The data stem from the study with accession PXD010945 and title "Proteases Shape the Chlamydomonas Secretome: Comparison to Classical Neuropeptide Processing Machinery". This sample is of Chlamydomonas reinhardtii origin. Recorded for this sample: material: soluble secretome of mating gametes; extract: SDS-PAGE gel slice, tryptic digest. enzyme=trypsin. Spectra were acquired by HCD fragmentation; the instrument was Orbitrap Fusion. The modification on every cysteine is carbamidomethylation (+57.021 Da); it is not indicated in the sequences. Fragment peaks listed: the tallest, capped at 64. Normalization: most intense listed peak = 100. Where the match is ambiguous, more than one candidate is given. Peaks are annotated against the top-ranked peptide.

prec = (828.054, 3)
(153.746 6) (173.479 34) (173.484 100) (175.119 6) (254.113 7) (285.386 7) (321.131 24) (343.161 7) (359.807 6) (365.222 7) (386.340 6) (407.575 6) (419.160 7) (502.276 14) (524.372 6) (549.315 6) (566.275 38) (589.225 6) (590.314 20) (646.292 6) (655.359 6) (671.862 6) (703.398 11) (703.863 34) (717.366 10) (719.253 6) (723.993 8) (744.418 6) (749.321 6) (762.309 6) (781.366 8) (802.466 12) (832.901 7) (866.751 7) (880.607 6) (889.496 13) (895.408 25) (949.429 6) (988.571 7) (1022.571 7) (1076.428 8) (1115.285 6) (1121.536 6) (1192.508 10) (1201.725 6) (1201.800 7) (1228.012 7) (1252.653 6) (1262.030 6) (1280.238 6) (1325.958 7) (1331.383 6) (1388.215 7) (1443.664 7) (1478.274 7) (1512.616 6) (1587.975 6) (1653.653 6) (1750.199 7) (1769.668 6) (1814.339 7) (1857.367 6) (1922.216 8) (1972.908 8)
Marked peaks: 590.314 = y6, 671.862 = y14-CH4SO++, 703.398 = y7, 703.863 = y14++, 762.309 = b8, 802.466 = y8, 889.496 = y9, 988.571 = y10, 1076.428 = b11
Match: GESM[+15.9949]QAAADAQPSSM[+15.9949]VSVIGLDSAK - 0.90
Mods: oxidation on M4 and oxidation on M15
Intensity explained: 17%
Backbone bonds with an ion: 7 of 24
Source protein: Malonyl-CoA:ACP transacylase (MAT) domain-containing protein (CHLRE_14g621650v5, A0A2K3CY26)
Location: 164-188
Observed mass: 2481.140 Da